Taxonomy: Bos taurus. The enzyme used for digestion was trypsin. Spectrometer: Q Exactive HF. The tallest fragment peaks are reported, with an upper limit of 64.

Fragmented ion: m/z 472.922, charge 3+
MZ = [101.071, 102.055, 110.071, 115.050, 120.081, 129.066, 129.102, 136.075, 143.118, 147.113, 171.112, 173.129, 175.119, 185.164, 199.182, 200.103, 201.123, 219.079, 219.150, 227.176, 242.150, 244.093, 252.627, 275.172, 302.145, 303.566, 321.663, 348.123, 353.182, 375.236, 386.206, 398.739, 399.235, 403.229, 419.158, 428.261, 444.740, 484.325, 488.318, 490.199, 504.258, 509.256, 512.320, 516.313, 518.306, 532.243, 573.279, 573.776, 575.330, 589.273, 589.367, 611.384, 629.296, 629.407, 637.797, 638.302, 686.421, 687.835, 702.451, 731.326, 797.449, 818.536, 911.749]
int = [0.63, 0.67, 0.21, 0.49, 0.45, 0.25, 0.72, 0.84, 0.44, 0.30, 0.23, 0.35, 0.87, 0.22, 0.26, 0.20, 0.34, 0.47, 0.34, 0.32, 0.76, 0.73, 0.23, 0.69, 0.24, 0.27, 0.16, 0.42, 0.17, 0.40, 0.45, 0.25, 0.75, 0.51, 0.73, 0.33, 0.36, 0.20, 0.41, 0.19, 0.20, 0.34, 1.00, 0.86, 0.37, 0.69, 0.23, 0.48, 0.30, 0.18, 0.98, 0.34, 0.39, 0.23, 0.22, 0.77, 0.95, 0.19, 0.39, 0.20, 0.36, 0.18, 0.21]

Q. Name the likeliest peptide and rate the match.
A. {"M(+15.99)AEAIAQGLIQAGK": "99%"}

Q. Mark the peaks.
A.
mz,ion
147.113,y1
275.172,y3
403.229,y4
516.313,y5
686.421,y7
219.079,b2
348.123,b3
419.158,b4
532.243,b5
129.102,y1-H2O
386.206,y4-NH3
797.449,y8-NH3
399.235,y8-NH3 2+
101.071,imm Q
102.055,imm E

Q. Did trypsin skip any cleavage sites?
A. No, none.

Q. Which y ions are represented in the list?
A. y1, y3, y4, y5 and y7.

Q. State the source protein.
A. Pyrroline-5-carboxylate reductase 3 (PYCR3, Q58D08), residues 21 to 34.

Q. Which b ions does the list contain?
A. b2, b3, b4 and b5.